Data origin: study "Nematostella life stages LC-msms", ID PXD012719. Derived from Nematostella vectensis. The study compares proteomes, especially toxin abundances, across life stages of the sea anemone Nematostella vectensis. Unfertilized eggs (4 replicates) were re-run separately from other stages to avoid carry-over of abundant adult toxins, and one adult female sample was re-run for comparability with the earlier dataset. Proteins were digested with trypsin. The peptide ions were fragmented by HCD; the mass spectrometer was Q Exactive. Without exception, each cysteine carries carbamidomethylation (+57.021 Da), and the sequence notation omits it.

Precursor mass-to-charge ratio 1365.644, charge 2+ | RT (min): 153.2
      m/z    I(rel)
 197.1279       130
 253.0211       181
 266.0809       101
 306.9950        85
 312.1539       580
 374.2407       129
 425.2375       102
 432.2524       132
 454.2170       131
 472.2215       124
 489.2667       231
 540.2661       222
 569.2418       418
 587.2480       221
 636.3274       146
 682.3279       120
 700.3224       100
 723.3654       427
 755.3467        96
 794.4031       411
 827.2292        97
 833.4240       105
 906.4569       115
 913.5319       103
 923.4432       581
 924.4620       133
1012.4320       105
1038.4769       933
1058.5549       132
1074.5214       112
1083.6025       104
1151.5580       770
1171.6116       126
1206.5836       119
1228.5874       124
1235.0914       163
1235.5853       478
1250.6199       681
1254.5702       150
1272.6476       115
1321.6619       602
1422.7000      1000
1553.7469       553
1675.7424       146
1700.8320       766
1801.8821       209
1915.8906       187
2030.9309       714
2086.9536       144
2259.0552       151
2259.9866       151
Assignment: MGSPVDIDNTFMTAVIDEASFDNIK - 0.90
Modifications: none
Chemical formula: C118H184N28O42S2
Bonds covered: 18 of 24
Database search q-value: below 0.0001
Organism: Nematostella vectensis
Precursor neutral mass: 2729.273 Da
Order not shown by the fragments: M1-V5, N23-K25
Peak identities: 1422.7000 y13, 1038.4769 y9, 1151.5580 y10, 1700.8320 y15, 2030.9309 y18, 1250.6199 y11, 1321.6619 y12, 923.4432 y8, 312.1539 internal PVD, 1553.7469 y14, 723.3654 y6, 569.2418 b6-18, 794.4031 y7, 489.2667 y4, 540.2661 internal PVDID, 587.2480 b6, 1801.8821 y16, 1915.8906 y17, 2259.0552 y20, 636.3274 y5, 1675.7424 b16-17, 454.2170 b5-18, 197.1279 internal PV, 374.2407 y3, 472.2215 b5, 682.3279 b7-18, 1012.4320 b10-18, 425.2375 internal PVDI, 700.3224 b7